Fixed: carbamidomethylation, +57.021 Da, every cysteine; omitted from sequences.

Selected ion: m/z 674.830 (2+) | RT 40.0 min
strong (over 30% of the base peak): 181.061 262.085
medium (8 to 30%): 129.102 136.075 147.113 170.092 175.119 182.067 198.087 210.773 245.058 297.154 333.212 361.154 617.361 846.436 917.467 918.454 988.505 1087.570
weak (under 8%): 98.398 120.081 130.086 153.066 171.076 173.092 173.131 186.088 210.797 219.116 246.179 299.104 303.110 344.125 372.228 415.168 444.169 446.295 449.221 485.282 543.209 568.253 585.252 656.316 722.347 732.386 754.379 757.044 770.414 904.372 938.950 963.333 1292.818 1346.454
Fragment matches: 147.113 [y(1) +K] | 246.179 [y(2) +V] | 333.212 [y(3) +S] | 446.295 [y(4) +I] | 617.361 [y(6) +GN] | 732.386 [y(7) +D] | 846.436 [y(8) +N] | 917.467 [y(9) +A] | 988.505 [y(10) +A] | 1087.570 [y(11) +V] | 262.085 [b(2) +NM[+15.9949]] | 361.154 [b(3) +V] | 129.102 [y(1)-H2O] | 130.086 [y(1)-NH3] | 198.087 [b(2)-CH4SO] | 245.058 [b(2)-NH3] | 297.154 [b(3)-CH4SO] | 344.125 [b(3)-NH3] | 415.168 [b(4)-NH3] | 186.088 [internal AN]
Best hit: NM[+15.9949]VAANDGNISVK
Chance of being right: 99%
PTMs: oxidation on M2; Chemical formula: C54H93N17O21S; Bonds covered: 10 of 12; Neutral mass: 1347.645 Da; Order not shown by the fragments: N1-M2, G8-N9

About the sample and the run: Recorded for this sample: organism: human gut metagenome; material: feces. The protease used was trypsin. Which instrument? Q Exactive HF.